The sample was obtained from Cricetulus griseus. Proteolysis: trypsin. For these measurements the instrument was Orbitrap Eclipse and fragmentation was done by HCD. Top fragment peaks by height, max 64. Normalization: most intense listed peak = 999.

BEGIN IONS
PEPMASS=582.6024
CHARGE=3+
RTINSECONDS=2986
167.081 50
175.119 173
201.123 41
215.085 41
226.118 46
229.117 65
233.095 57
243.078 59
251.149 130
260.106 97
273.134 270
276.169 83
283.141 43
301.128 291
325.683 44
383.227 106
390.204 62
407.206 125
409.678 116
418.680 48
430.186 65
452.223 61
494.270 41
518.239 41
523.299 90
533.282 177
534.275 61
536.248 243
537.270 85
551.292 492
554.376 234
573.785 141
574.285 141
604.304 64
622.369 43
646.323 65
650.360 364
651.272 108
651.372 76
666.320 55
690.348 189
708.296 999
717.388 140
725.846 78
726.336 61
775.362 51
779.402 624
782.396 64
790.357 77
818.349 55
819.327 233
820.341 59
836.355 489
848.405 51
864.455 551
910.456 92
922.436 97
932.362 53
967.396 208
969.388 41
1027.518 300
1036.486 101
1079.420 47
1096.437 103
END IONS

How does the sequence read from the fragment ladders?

The precursor m/z of 582.6024 at charge 3+ translates to a neutral mass of 1744.785 Da.

y ladder as read from the C-terminus, with water plus a proton (19.018) as the base:
y1 175.119: +156.101 = R
y2 276.169: +101.050 = T
y3 407.206: +131.037 = M
y4 536.248: +129.042 = E
y5 651.272: +115.024 = D
y6 708.296: +57.024 = G
y7 836.355: +128.059 = Q
y8 967.396: +131.041 = M
y9 1096.437: +129.041 = E
Beyond the last y ion, up to the whole peptide (MH+): 649.36 = a gap of unknown composition

b series from the N-terminal end, starting value H+ (1.007):
b2 251.149: +250.142 = a gap consistent with H + L/I
b 452.223: +201.074 = a gap consistent with N + S
b 551.292: +99.069 = V
b 650.360: +99.068 = V
b 779.402: +129.042 = E

Partial sequence: [250.142 Da][201.074 Da]VVEMQGDEMTR.

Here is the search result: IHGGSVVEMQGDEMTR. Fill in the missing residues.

250.142: IH, 250.143 by calculation
201.074: GGS, 201.075 by calculation
Whole peptide: calculated 1744.787 Da, measured 1744.785.

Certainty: 0.99
Labelled peaks: y(1) at 175.119, internal VE-CO at 201.123, internal MT-H2O at 215.085, internal VE at 229.117, internal MT at 233.095, b(2) at 251.149, internal MQ at 260.106, y(2) at 276.169, b(7)^2 at 325.683, b(8)^2 at 390.204, y(3) at 407.206, y(7)-H2O^2 at 409.678, y(7)^2 at 418.680, b(5) at 452.223, y(4)-H2O at 518.239, a(6) at 523.299, b(6)-H2O at 533.282, y(4) at 536.248, b(6) at 551.292, a(7) at 622.369, b(7) at 650.360, y(5) at 651.272, y(6) at 708.296, b(8) at 779.402, y(7)-H2O at 818.349, y(7)-NH3 at 819.327, y(7) at 836.355, y(8) at 967.396, y(9)-NH3 at 1079.420, y(9) at 1096.437